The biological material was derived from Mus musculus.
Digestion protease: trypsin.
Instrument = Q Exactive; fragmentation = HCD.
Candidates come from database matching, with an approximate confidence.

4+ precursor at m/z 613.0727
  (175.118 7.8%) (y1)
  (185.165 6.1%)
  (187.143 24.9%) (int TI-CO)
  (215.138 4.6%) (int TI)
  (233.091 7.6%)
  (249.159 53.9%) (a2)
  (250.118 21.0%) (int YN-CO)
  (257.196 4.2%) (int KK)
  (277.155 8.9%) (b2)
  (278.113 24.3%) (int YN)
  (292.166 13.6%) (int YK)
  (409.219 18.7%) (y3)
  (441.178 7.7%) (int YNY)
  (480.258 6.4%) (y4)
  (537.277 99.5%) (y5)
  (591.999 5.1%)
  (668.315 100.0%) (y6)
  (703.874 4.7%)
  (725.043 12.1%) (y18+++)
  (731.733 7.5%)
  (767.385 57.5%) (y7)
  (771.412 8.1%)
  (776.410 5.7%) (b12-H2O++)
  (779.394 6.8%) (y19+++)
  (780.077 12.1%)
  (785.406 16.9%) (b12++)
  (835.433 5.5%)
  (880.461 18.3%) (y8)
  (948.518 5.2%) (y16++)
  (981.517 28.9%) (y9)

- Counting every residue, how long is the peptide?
  The peptide is 20 residues long.

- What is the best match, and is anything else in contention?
  IYNYYKKFGYKTIVMGASFR
Confidence: 99%

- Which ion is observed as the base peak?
  Ion: y6. m/z: 668.315. Corresponds to the last 6 residues (MGASFR), charge 1+.

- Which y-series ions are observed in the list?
  y1, y3, y4, y5, y6, y7, y8, y9, y16, y18 and y19.

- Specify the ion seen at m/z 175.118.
  Peak at m/z 175.118, assigned y1: the last residue (R), charge 1+.